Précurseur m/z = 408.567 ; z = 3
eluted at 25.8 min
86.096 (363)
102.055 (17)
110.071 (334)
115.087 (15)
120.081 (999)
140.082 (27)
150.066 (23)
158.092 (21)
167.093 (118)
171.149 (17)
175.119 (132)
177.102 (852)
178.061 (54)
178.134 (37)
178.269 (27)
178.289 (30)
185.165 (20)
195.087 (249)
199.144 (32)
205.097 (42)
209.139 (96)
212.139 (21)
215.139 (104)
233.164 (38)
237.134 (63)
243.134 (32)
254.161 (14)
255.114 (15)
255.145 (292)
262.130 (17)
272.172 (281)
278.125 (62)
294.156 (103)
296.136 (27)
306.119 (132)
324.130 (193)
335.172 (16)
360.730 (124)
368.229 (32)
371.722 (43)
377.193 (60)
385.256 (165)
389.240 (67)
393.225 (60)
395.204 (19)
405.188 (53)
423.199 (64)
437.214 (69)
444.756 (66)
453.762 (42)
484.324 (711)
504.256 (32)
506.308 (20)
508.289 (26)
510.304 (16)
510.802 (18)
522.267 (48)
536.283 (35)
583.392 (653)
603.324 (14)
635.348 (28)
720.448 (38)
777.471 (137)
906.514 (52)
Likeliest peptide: GFIEGHVVIPR
ID confidence: almost certain
Alternative assignments: none
Modifications: none
Intensity explained: 89%
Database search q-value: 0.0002
Source protein: CD44 antigen (CD44, P16070)
Residues: 80-90
Protein's organism: Homo sapiens
Peptide ends: one end was not made by the enzyme
Stretches of unproven order: G1-F2
Marked peaks:
86.096 (363) <immonium L/I>
102.055 (17) <immonium E>
110.071 (334) <immonium H>
115.087 (15) <n/a>
120.081 (999) <immonium F>
140.082 (27) <n/a>
150.066 (23) <n/a>
158.092 (21) <y1-NH3>
167.093 (118) <int GH-CO>
171.149 (17) <int VV-CO>
175.119 (132) <y1>
177.102 (852) <a2>
178.061 (54) <n/a>
178.134 (37) <n/a>
178.269 (27) <n/a>
178.289 (30) <n/a>
185.165 (20) <n/a>
195.087 (249) <int GH>
199.144 (32) <int VV>
205.097 (42) <b2>
209.139 (96) <int HV-CO>
212.139 (21) <n/a>
215.139 (104) <int IE-CO>
233.164 (38) <n/a>
237.134 (63) <int HV>
243.134 (32) <int IE>
254.161 (14) <y2-H2O>
255.114 (15) <n/a>
255.145 (292) <y2-NH3>
262.130 (17) <n/a>
272.172 (281) <y2>
278.125 (62) <n/a>
294.156 (103) <int GHV>
296.136 (27) <n/a>
306.119 (132) <int EGH-H2O>
324.130 (193) <int EGH>
335.172 (16) <n/a>
360.730 (124) <y6++>
368.229 (32) <y3-NH3>
371.722 (43) <n/a>
377.193 (60) <n/a>
385.256 (165) <y3>
389.240 (67) <y7++>
393.225 (60) <int GHVV>
395.204 (19) <n/a>
405.188 (53) <n/a>
423.199 (64) <int EGHV>
437.214 (69) <int IEGH>
444.756 (66) <y8-H2O++>
453.762 (42) <y8++>
484.324 (711) <y4>
504.256 (32) <n/a>
506.308 (20) <n/a>
508.289 (26) <n/a>
510.304 (16) <y9++>
510.802 (18) <y9++ isotope>
522.267 (48) <n/a>
536.283 (35) <n/a>
583.392 (653) <y5>
603.324 (14) <n/a>
635.348 (28) <n/a>
720.448 (38) <y6>
777.471 (137) <y7>
906.514 (52) <y8>

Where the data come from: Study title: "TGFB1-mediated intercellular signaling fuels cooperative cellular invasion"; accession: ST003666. The sample comes from Homo sapiens. The proteins were cleaved with trypsin. Acquired on Thermo Orbitrap Fusion Lumos Tribrid with HCD.